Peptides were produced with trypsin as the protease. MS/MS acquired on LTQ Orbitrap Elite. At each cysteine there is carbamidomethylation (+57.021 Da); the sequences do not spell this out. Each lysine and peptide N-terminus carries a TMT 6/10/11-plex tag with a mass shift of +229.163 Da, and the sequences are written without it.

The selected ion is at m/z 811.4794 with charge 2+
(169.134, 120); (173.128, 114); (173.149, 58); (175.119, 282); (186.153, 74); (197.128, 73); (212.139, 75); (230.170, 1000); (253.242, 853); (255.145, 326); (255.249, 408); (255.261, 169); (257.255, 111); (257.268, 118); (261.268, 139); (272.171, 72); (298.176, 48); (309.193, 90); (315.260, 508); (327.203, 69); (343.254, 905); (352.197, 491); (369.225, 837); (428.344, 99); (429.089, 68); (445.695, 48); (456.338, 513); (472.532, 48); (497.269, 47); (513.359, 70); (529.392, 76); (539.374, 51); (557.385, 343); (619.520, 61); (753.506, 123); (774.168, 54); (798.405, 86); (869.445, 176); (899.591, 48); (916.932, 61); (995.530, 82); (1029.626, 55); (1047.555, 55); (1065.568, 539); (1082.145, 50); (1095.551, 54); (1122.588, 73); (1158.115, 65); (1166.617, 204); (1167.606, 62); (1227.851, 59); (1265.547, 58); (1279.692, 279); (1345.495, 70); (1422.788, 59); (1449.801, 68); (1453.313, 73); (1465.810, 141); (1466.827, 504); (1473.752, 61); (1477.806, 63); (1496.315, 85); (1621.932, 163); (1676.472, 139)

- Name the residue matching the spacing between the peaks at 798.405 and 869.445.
  The gap amounts to 71.040; the matching residue is alanine (A) at residue mass 71.037.

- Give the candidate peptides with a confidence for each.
  LITPVAGATAEPPR
Probability: 99%

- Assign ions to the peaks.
  169.13 (internal-PV-CO), 175.12 (y1), 197.13 (internal-PV), 230.17 (whole tag), 255.15 (y2-NH3), 272.17 (y2), 298.18 (internal-TPV), 315.26 (a1), 343.25 (b1), 352.20 (y3-NH3), 369.23 (y3), 428.34 (a2), 456.34 (b2), 497.27 (internal-PVAGAT), 529.39 (a3), 539.37 (b3-H2O), 557.39 (b3), 753.51 (b5), 798.41 (y8), 869.45 (y9), 1047.56 (y11-H2O), 1065.57 (y11), 1166.62 (y12), 1279.69 (y13)